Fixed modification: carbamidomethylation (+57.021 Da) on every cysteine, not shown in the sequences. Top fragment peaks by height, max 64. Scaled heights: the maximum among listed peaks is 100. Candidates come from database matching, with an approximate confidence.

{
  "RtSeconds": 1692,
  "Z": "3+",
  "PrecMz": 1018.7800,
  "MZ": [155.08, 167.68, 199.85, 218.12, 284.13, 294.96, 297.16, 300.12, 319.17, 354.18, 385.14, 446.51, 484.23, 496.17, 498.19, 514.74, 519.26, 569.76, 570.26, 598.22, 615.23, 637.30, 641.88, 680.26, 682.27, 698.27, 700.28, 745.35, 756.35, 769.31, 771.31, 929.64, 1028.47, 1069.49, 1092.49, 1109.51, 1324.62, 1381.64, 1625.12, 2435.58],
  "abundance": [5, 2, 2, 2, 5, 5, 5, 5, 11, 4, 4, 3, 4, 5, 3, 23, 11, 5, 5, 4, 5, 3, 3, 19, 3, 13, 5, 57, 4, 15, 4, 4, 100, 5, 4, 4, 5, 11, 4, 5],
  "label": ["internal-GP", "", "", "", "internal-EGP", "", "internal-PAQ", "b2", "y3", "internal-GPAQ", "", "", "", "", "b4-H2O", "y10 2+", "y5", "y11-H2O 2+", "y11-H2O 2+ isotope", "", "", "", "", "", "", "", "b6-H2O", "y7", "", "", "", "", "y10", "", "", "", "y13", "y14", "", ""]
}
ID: (ac)-EQSETTAEGGQGQAQEGPAQPGEPEAEGSR
Certainty: 60%
Competing matches: n/a

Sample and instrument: Species: Homo sapiens. The enzyme used for digestion was trypsin. MS2 fragmentation method: HCD.